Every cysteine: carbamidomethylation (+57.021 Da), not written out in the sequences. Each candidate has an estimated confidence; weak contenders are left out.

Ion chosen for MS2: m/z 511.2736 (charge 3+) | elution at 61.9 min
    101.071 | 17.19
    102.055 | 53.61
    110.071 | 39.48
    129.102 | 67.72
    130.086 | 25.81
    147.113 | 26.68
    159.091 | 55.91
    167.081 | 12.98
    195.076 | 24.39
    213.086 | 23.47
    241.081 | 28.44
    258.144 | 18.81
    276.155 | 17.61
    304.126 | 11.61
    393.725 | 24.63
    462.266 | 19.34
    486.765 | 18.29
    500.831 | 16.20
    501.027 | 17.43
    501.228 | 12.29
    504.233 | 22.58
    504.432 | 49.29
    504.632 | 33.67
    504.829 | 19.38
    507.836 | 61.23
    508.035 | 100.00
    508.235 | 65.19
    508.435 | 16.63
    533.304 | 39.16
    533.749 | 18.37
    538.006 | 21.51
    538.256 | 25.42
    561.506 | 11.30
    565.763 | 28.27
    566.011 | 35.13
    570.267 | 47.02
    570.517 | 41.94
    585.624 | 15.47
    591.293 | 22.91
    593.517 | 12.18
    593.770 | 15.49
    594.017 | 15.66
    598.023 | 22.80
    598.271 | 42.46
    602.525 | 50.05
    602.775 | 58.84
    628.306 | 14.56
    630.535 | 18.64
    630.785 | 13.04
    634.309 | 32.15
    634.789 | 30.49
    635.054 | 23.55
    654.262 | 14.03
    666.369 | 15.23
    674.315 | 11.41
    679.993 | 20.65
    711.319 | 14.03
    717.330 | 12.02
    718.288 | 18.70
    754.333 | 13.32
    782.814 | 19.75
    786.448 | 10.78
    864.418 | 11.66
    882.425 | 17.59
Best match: EALDRDLSVASLSR
Chance of being right: 60%
Neutral mass: 1530.799 Da
Assigned peaks: y4 462.266 | y5 533.304 | y12^2+ 666.369 | b8-18 882.425 | a1 102.055

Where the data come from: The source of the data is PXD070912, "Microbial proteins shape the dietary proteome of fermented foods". Experimental condition: material: tempeh; extract: SDS lysate, S-Trap tryptic peptides. Protease used: trypsin. Instrument and fragmentation method: Orbitrap Exploris 480, HCD.